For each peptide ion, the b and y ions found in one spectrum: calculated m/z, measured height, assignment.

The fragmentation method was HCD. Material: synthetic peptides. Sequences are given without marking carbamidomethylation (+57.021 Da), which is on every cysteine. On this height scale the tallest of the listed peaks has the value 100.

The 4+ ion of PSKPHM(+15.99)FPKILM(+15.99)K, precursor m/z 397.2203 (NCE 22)
260.662	25	y4(2+)
407.232	50	y3
496.940	100	y12(3+)
520.316	25	y4
533.779	50	b9(2+)
637.343	50	y10(2+)

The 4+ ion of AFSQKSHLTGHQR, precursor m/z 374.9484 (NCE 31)
175.119	24	y1
219.113	12	b2
220.622	15	y3(2+)
249.133	8	y4(2+)
283.488	2	y7(3+)
299.656	17	y5(2+)
303.178	21	y2
334.179	2	b9(3+)
355.197	3	y9(3+)
356.198	13	y6(2+)
424.728	26	y7(2+)
426.894	21	y11(3+)
440.236	15	y3
468.244	24	y8(2+)
475.916	3	y12(3+)
497.258	54	y4
532.291	34	y9(2+)
596.321	3	y10(2+)
598.306	100	y5
639.837	14	y11(2+)
711.390	34	y6
848.449	12	y7
935.481	12	y8

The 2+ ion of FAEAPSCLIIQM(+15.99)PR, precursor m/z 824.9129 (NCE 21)
219.113	28	b2
272.172	18	y2
348.155	42	b3
419.193	79	b4
516.245	4	b5
547.266	27	y4
603.277	4	b6
651.339	54	y11(2+)
660.350	44	y5
715.860	16	y12(2+)
751.379	5	y13(2+)
763.308	5	b7
773.434	20	y6
876.392	11	b8
886.518	9	y7
989.476	16	b9
1046.549	7	y8
1102.560	9	b10
1133.581	7	y9
1230.619	100	b11
1301.670	9	y11
1377.654	5	b12
1430.713	2	y12

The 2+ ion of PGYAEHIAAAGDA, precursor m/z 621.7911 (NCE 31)
155.081	30	b2
205.082	41	y2
262.103	19	y3
318.145	15	b3
328.145	20	b6(2+)
333.140	22	y4
384.687	41	b7(2+)
389.182	9	b4
404.178	11	y5
420.206	94	b8(2+)
455.725	100	b9(2+)
475.215	12	y6
491.243	25	b10(2+)
518.225	16	b5
519.754	11	b11(2+)
577.267	70	b12(2+)
588.299	4	y7
655.283	69	b6
725.358	7	y8
768.367	41	b7
839.405	44	b8
854.400	4	y9
910.442	37	b9
925.437	5	y10
981.479	23	b10
1038.500	18	b11
1088.501	4	y11
1145.522	12	y12
1153.527	8	b12

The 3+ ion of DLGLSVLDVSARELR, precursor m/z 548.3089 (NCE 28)
229.118	14	b2
286.140	17	b3
288.203	4	y2
399.224	2	b4
415.746	6	y7(2+)
473.259	2	y8(2+)
529.801	9	y9(2+)
579.336	11	y10(2+)
622.852	65	y11(2+)
679.394	12	y12(2+)
707.904	100	y13(2+)

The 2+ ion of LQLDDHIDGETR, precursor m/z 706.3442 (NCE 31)
175.119	18	y1
242.150	97	b2
276.167	62	y2
355.234	6	b3
405.209	4	y3
414.204	17	y7(2+)
462.231	75	y4
471.717	18	y8(2+)
529.231	20	y9(2+)
577.258	56	y5
585.288	4	b5
585.773	71	y10(2+)
649.802	24	y11(2+)
690.342	51	y6
722.347	21	b6
827.401	62	y7
942.428	43	y8
950.458	12	b8
1057.454	64	y9
1136.522	12	b10
1170.539	100	y10
1237.570	2	b11

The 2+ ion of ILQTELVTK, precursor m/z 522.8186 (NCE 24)
147.113	2	y1
227.175	44	b2
248.160	6	y2
347.229	4	y3
355.234	12	b3
409.735	21	y7(2+)
456.282	2	b4
460.313	3	y4
466.277	14	y8(2+)
585.324	1	b5
589.356	6	y5
690.403	38	y6
818.462	100	y7
931.546	19	y8

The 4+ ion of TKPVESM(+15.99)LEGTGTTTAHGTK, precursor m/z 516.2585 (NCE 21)
230.150	6	b2
395.194	3	b7(2+)
425.218	2	y13(3+)
437.225	2	y9(2+)
451.736	2	b8(2+)
487.749	2	y10(2+)
503.240	3	y15(3+)
516.259	100	y11(2+)
555.314	2	b5
580.781	10	y12(2+)
605.625	4	b18(3+)
611.628	12	y18(3+)
637.323	9	y13(2+)
789.381	3	b7